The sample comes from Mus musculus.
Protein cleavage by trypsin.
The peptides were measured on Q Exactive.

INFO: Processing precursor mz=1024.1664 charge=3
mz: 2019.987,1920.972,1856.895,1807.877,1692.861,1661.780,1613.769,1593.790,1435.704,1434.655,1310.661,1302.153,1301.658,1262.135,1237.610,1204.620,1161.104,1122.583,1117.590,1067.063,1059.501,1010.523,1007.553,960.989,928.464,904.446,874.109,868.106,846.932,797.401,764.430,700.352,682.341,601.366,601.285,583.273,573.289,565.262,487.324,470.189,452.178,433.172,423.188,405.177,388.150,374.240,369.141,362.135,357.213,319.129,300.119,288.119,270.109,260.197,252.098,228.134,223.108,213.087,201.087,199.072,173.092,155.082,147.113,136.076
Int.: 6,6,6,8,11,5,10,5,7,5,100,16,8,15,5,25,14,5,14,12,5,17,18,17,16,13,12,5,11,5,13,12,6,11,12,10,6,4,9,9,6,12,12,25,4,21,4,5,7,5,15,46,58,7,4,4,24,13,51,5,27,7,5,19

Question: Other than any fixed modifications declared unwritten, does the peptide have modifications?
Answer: No modification to report.

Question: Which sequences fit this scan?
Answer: AESYPDSSTLVIDVAERDDSGVYNINLK
Assignment confidence: confident

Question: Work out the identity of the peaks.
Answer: imm. Y = 136.076, y1 = 147.113, a2 = 173.092, b2 = 201.087, int(PD) = 213.087, int(NI) = 228.134, y2 = 260.197, b3-H2O = 270.109, b3 = 288.119, int(PDS) = 300.119, y3-NH3 = 357.213, y3 = 374.240, b4-H2O = 433.172, y4 = 487.324, int(PDSSTL) = 601.285, y5 = 601.366, y6 = 764.430, y14++ = 797.401, y15++ = 846.932, y16++ = 904.446, y25+++ = 928.464, y17++ = 960.989, y9 = 1007.553, y18++ = 1010.523, y19++ = 1067.063, y20++ = 1117.590, y10 = 1122.583, y21++ = 1161.104, y22++ = 1204.620, y11 = 1237.610, y23++ = 1262.135, y24-H2O++ = 1301.658, y24-NH3++ = 1302.153, y24++ = 1310.661, y26++ = 1435.704, y14 = 1593.790, y15 = 1692.861, y16 = 1807.877, y17 = 1920.972